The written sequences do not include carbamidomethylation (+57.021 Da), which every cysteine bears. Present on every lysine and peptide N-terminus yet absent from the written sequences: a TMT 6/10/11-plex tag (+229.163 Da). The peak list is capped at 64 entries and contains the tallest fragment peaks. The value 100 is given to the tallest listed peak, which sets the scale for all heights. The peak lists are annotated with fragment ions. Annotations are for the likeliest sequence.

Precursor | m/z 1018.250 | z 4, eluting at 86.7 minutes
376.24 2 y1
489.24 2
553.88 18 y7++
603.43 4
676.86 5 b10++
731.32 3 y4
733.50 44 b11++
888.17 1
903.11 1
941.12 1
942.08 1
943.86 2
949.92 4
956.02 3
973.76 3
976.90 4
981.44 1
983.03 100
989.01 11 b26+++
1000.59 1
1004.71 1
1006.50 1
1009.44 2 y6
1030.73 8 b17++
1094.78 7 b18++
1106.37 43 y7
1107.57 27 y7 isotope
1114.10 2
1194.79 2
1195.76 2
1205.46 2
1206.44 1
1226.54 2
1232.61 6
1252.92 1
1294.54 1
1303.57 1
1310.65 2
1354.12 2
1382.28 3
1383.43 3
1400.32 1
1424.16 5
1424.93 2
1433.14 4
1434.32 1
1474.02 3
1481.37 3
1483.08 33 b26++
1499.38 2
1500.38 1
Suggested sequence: GTSVMVTHYFLPPDDAVQSDDDSGTVPDYNQLK
Estimated confidence: 0.99
PTMs: only the fixed ones; Calculated mass: 4068.9668 Da; Share of listed intensity explained: 53%; Bonds covered: 8 of 32; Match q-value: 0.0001; Order not shown by the fragments: G1-F10, P12-V17, S19-V26, D28-Y29, N30-L32

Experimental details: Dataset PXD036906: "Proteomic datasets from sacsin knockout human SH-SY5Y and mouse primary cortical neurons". Sampled organism(s): Mus musculus. The digestion used trypsin. Dissociation method: CID. MS2 resolution: low (0.5 m/z tolerance).